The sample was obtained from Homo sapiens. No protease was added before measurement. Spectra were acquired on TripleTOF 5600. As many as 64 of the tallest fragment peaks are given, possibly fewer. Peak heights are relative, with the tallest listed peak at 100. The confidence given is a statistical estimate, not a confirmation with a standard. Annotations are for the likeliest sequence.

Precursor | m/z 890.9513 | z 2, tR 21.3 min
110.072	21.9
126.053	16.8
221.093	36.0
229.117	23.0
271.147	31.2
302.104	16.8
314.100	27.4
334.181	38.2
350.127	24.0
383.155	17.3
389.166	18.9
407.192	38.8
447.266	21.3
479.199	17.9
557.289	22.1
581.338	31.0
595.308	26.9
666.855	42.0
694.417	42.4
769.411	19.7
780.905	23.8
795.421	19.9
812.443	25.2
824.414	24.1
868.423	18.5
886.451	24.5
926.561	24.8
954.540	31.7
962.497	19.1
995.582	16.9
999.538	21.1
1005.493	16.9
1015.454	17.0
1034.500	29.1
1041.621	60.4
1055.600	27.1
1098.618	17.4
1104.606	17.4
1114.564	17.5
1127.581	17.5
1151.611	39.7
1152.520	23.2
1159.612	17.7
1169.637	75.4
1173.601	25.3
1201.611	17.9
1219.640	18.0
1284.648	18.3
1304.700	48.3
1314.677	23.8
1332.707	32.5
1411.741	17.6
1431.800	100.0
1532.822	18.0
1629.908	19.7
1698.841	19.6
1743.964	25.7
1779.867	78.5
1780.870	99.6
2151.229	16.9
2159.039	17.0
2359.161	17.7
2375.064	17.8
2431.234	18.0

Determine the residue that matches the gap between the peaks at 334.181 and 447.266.
Observed difference: 113.085. Matching residue: leucine or isoleucine (L/I). Residue mass: 113.084.

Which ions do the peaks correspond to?
350.127 (y3 +ESD) | 334.181 (b3 +LGY) | 447.266 (b4 +L) | 926.561 (b8) | 1041.621 (b9 +D) | 1169.637 (b10 +Q) | 1332.707 (b11 +Y) | 666.855 (b11²⁺) | 1431.800 (b12 +V) | 780.905 (b13²⁺ +E) | 824.414 (b14²⁺ +S) | 694.417 (b6-H2O) | 1151.611 (b10-H2O) | 1314.677 (b11-H2O) | 1304.700 (a11) | 110.072 (imm(H))

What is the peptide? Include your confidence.
LGYLKHTLDQYVESD, firm

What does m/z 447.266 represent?
At m/z 447.266: b4, corresponding to the first 4 residues (LGYL), charge 1+.

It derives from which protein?
Rho GTPase-activating protein 1 (ARHGAP1, Q07960), residues 105 to 119.

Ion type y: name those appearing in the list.
y3.

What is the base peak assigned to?
You are looking at b12 at m/z 1431.800, which corresponds to the first 12 residues (LGYLKHTLDQYV), charge 1+.